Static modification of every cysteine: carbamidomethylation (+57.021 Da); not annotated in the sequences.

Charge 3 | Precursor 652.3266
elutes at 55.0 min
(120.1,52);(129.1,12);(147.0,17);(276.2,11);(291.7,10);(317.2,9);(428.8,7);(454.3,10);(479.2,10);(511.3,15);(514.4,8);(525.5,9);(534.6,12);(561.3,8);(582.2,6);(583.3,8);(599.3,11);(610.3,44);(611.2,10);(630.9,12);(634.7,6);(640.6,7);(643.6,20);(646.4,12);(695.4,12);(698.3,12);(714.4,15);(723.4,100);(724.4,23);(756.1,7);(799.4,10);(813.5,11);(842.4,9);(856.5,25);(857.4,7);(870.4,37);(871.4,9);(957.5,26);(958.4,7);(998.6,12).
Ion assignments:
* 147.0 = y(1)
* 317.2 = y(3)
* 454.3 = y(4)
* 583.3 = y(5)
* 698.3 = y(6)
* 799.4 = y(7)
* 856.5 = y(8)
* 428.8 = y(8)^2
* 957.5 = y(9)
* 479.2 = y(9)^2
* 511.3 = b(5)
* 610.3 = b(6)
* 723.4 = b(7)
* 870.4 = b(8)
* 998.6 = b(9)
* 129.1 = y(1)-H2O
* 582.2 = a(6)
* 695.4 = a(7)
* 842.4 = a(8)
* 646.4 = p-H2O^3
* 120.1 = immonium F
* 611.2 = b(6) iso1
* 724.4 = b(7) iso1
* 857.4 = y(8) iso1
* 871.4 = b(8) iso1
* 958.4 = y(9) iso1
Ranked matches: {"(pyro)-QAGRDVLFQTGTDEHGLK": "99%"}
Modified residues: cyclisation to pyroglutamate on the N-terminus | Formula: C84H131N25O29 | Calculated mass: 1953.9545 Da | Intensity explained: 77% | Backbone bonds with an ion: 12 of 17 | From protein: Methionine--tRNA ligase (metG, A0A7Y7QU84) | Neutral mass: 1953.958 Da | Residues whose order the peaks leave open: Q1-D5, G16-L17

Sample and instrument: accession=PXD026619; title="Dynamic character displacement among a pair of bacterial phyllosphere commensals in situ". Species in the dataset: Rhizobium sp. Leaf68 and Sphingomonas sp. Leaf257. Enzyme used for proteolysis: trypsin. Instrument = Orbitrap Fusion; fragmentation = HCD. Fragment m/z values are accurate only to about 0.5.